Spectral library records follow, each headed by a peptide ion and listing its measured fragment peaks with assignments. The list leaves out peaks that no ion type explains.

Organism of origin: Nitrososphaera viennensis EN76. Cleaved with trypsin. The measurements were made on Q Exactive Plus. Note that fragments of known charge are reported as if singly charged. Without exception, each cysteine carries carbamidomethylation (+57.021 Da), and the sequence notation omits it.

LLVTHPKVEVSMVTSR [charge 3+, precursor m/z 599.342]
173.13[2%] "int VT-CO";
175.12[7%] "y1";
185.17[3%] "int LV-CO";
191.09[3%] "int SM-CO";
199.18[91%] "a2";
201.12[7%] "int VT";
211.12[2%] "int TH-CO";
213.16[2%] "int LV";
219.08[1%] "int SM";
226.15[14%] "int PK";
227.18[55%] "b2";
229.12[3%] "int VE";
235.12[6%] "int HP";
239.11[18%] "int TH";
320.17[12%] "int VTH-H2O";
325.22[3%] "int PKV";
326.25[2%] "b3";
338.18[22%] "int VTH";
363.20[17%] "y3";
451.27[3%] "int LVTH";
454.27[1%] "int PKVE";
462.27[23%] "y4";
553.33[2%] "int PKVEV";
593.31[16%] "y5";
640.37[1%] "int PKVEVS";
680.34[51%] "y6";
685.37[5%] "y12 2+";
735.88[3%] "y13 2+";
779.40[18%] "y7";
789.50[1%] "b7";
908.45[17%] "y8";
1007.53[23%] "y9";
1017.61[2%] "b9";
1135.62[6%] "y10";
1232.67[100%] "y11";
1351.72[8%] "y12-H2O";
1569.84[40%] "y14";
1682.93[24%] "y15"
ID confidence: 99%